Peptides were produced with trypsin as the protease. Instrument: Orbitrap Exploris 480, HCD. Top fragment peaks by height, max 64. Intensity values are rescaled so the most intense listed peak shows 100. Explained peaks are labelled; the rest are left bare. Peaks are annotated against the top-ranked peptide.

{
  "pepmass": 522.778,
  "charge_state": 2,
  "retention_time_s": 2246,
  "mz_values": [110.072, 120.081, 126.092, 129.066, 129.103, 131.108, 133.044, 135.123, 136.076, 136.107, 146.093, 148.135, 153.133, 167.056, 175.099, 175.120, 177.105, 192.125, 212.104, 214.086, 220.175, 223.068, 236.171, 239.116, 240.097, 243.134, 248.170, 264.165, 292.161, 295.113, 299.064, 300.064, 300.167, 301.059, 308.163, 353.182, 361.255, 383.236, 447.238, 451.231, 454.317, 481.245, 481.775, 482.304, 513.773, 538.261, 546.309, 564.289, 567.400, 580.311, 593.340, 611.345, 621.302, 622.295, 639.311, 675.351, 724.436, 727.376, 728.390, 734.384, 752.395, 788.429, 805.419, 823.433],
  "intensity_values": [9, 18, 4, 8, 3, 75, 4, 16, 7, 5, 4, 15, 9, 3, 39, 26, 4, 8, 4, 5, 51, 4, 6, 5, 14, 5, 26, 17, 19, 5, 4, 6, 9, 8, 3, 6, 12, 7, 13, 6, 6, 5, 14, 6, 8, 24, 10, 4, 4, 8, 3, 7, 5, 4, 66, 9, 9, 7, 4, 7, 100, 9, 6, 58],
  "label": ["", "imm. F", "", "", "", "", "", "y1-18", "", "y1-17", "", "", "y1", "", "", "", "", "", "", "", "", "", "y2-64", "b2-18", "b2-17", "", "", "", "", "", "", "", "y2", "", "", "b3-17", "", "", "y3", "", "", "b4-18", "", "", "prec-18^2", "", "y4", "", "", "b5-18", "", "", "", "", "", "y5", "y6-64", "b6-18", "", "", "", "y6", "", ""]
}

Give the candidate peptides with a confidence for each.
QQLEVFM(ox)K(+6)
Posterior probability: 99%
Also possible: none

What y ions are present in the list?
y1, y2, y3, y4, y5 and y6.

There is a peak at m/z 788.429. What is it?
At m/z 788.429: y6, corresponding to the last 6 residues (LEVFMK), charge 1+.

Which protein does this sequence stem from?
Betaine--homocysteine S-methyltransferase 1 (Bhmt, O35490), residues 143 to 150 (shared; other genes: 1).